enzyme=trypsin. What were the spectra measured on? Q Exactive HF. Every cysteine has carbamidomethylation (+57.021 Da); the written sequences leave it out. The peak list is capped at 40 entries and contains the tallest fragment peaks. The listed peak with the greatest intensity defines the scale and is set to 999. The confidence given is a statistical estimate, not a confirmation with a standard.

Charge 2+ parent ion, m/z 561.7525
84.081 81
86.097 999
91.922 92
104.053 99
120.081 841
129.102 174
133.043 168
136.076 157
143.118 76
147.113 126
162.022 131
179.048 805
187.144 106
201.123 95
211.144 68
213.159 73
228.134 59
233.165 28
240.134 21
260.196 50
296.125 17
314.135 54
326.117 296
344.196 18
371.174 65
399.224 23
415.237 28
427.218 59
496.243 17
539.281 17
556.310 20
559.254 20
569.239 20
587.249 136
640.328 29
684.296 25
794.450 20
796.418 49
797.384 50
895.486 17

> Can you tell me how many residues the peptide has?
It contains 9 residues.

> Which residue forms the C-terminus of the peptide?
That is cysteine (C).

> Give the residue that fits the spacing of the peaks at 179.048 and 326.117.
The two peaks differ by 147.069; this matches phenylalanine (F), residue mass 147.068.

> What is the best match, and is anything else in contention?
TPDICPLFC
Est. probability: 99%
Could also be: none

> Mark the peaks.
86.097 (Imm-L/I), 120.081 (Imm-F), 133.043 (Imm-C(cam)), 179.048 (y1), 211.144 (int. PL), 296.125 (b3-H2O), 314.135 (b3), 326.117 (y2), 371.174 (int. ICP), 399.224 (a4), 427.218 (b4), 559.254 (a5), 569.239 (b5-H2O), 587.249 (b5), 684.296 (b6), 797.384 (b7)

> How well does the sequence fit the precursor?
Using the theoretical m/z of 561.7516, one obtains an error of +1.7 ppm.

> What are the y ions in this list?
y1 and y2.

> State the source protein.
Mucin 5B, oligomeric mucus/gel-forming (A0A8C2PP52), residues 1063 to 1071 (shared; other genes: 3).

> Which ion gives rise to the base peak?
mz=86.097; ion=Imm-L/I; description=the immonium ion of leucine or isoleucine